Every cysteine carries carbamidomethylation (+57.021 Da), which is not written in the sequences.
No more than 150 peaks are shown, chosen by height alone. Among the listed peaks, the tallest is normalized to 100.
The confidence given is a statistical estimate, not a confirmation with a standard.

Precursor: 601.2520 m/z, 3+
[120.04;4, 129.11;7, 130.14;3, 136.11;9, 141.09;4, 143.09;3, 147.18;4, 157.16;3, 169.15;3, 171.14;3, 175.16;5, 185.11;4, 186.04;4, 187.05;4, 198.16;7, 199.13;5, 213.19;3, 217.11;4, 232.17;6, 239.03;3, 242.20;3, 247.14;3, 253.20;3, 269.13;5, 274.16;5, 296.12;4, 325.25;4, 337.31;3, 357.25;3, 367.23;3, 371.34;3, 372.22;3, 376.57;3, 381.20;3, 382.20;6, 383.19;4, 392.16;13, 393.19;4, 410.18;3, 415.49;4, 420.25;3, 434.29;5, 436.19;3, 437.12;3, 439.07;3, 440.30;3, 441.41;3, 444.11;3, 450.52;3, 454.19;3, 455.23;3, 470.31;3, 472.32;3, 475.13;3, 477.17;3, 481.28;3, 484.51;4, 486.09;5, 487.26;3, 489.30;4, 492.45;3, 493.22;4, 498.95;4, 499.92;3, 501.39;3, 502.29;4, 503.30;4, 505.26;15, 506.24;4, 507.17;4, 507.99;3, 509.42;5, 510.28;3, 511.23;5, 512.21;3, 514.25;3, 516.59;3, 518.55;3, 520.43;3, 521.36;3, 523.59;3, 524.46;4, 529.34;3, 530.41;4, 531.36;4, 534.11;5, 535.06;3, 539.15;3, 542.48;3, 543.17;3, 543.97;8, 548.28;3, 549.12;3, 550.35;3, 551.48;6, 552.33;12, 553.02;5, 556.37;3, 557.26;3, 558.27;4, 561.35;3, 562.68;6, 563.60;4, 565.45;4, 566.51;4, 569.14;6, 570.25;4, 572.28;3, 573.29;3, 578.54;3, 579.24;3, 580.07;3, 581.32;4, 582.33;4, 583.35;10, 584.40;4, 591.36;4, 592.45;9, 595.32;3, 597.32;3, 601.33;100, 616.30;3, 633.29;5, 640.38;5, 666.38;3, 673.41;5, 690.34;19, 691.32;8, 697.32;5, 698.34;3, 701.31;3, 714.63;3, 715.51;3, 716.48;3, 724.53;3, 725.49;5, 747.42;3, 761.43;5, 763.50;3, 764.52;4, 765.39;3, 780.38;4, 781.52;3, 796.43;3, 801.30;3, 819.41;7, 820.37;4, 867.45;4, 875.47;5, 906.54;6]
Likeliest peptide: S(ph)AGALEEGTSEGQLCGR
Reliability: good, 95%
PTMs: phosphorylation on S1 | Formula: C67H113N22O32PS | Calculated mass: 1800.7350 Da | Mass error: -0.4 ppm | Matched intensity: 17% | Cleavages seen: 9 of 16 | Protein match: Armadillo repeat-containing protein 10 (ARMC10, Q8N2F6) | Order taken from the database: S1-A2, G3-E6, E7-S10
Fragment assignments: 141.09 = b2-H3PO4; 175.16 = y1; 198.16 = b3-H3PO4; 232.17 = y2; 239.03 = b2; 269.13 = b4-H3PO4; 382.20 = b5-H3PO4; 392.16 = y3; 393.19 = y3 13C; 505.26 = y4; 506.24 = y4 13C; 511.23 = b6-H3PO4; 597.32 = y11 2+; 633.29 = y5; 690.34 = y6; 691.32 = y6 13C; 819.41 = y7; 820.37 = y7 13C

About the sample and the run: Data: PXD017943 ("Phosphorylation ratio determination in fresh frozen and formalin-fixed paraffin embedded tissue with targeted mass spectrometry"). In terms of species, the sample is from Homo sapiens. Sample conditions: material: fresh frozen brain tissue; clinical group: normal brain. Tandem mass spectra were obtained on Orbitrap Fusion Lumos. Fragment m/z values are accurate only to about 0.5.